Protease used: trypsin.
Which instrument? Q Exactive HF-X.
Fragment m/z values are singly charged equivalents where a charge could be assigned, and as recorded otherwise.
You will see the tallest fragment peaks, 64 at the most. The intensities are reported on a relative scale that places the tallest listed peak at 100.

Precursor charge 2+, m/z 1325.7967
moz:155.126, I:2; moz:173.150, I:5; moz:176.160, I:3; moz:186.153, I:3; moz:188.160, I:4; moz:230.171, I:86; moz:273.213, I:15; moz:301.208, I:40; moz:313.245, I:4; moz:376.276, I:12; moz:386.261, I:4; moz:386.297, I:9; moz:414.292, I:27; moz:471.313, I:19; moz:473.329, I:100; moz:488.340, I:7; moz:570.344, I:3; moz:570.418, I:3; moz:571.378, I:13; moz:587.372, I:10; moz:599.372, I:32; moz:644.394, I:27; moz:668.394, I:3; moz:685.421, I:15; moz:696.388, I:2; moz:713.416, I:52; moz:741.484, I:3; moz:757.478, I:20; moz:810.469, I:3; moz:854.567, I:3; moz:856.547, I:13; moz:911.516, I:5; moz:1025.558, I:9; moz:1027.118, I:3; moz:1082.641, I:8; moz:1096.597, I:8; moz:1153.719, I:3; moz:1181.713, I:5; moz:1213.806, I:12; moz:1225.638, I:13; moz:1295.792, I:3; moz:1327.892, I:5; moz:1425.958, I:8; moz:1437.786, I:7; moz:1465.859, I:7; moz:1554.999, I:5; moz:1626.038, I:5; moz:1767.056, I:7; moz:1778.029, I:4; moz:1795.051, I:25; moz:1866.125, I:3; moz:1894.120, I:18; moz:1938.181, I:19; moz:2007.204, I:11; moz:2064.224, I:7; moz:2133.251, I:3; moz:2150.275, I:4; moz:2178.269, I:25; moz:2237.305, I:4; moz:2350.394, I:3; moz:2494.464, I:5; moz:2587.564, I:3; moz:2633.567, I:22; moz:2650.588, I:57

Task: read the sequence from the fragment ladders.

Precursor m/z 1325.7967 at 2+ works out to 2649.579 Da neutral mass.

The y-ion series, read from the C-terminus, with a start of 19.018 (water plus a proton):
y1 376.276: +357.258 = K(+229.16)
y2 473.329: +97.053 = P
y3 587.372: +114.043 = N
y4 644.394: +57.022 = G
y5 757.478: +113.084 = L/I
y6 856.547: +99.069 = V
y7 1213.806: +357.259 = K(+229.16)
y9 1425.958: +212.152 = a gap, perhaps L/I + V
y10 1554.999: +129.041 = E
y11 1626.038: +71.039 = A
y? 1938.181: +312.143 = a gap that this step does not resolve
y? 2237.305: +299.124 = a gap that this step does not resolve
y? 2350.394: +113.089 = L/I
Delta (MH+ - last y): 300.19 = A with the terminal +229.16

For the b series, read from the N-terminus and start from a proton (1.007):
b1 301.208: +300.201 = A with the terminal +229.16
b2 414.292: +113.084 = L/I
b3 471.313: +57.021 = G
b4 599.372: +128.059 = Q
b5 713.416: +114.044 = N
b6 810.469: +97.053 = P
b7 911.516: +101.047 = T
b8 1025.558: +114.042 = N
b9 1096.597: +71.039 = A
b10 1225.638: +129.041 = E
b12 1437.786: +212.148 = a gap, perhaps L/I + V
b13 1795.051: +357.265 = K(+229.16)
b14 1894.120: +99.069 = V
b15 2007.204: +113.084 = L/I
b16 2064.224: +57.020 = G
b17 2178.269: +114.045 = N
Gap from the last b ion to MH+ - H2O: 454.31 = a gap, perhaps K(+229.16) + P

Putting the steps together: [+229.1629]-ALGQNPTNAE{212.148}K[+229.1629]VLGNPK[+229.1629]. This is not a full sequence. Leu and Ile weigh the same, so both are written L.

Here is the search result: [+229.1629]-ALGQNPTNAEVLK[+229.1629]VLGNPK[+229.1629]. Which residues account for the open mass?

VL weighs 212.152, for the gap of 212.148.
Total: 2649.579 Da calculated, 2649.579 Da from the precursor.

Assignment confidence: very high, 99%
Matched peaks:
  230.171 whole tag
  273.213 a1
  301.208 b1
  376.276 y1
  386.297 a2
  414.292 b2
  471.313 b3
  473.329 y2
  570.344 y3-17
  570.418 internal-VLK[+229.1629]
  571.378 a4
  587.372 y3
  599.372 b4
  644.394 y4
  685.421 a5
  696.388 b5-17
  713.416 b5
  757.478 y5
  810.469 b6
  856.547 y6
  911.516 b7
  1025.558 b8
  1096.597 b9
  1213.806 y7
  1225.638 b10
  1425.958 y9
  1437.786 b12
  1554.999 y10
  1626.038 y11
  1767.056 a13
  1778.029 b13-17
  1795.051 b13
  1866.125 a14
  1894.120 b14
  1938.181 y14
  2007.204 b15
  2064.224 b16
  2150.275 a17
  2178.269 b17
  2237.305 y17
  2350.394 y18
  2650.588 precursor